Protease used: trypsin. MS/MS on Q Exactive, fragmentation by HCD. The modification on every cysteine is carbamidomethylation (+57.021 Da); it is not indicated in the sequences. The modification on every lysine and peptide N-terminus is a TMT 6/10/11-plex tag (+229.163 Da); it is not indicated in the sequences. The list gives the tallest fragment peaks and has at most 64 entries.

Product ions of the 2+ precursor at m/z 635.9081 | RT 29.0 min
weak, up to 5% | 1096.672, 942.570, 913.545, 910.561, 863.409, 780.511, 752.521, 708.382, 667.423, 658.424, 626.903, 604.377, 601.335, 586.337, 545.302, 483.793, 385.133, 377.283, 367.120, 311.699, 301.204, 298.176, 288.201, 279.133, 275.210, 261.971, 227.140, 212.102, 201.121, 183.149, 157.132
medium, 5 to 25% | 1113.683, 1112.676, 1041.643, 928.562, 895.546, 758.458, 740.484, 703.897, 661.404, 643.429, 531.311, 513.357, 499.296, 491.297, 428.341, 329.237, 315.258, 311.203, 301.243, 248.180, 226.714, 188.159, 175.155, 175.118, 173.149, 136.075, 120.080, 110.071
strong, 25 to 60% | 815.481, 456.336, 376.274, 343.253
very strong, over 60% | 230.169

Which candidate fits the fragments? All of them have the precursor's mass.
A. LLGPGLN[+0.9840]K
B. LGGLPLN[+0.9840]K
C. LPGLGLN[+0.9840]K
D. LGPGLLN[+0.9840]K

A, LLGPGLN[+0.9840]K.

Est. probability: 99%
Fragment assignments: int(GPG) (212.10), tag ion (230.17), a1 (315.26), b1 (343.25), y1 (376.27), y1 M+1 (377.28), a2 (428.34), b2 (456.34), y2 (491.30), b3 (513.36), precursor-H2O 2+ (626.90), y4 (661.40), a6 (752.52), y5 (758.46), b6 (780.51), y6 (815.48), b7 (895.55), y7 (928.56)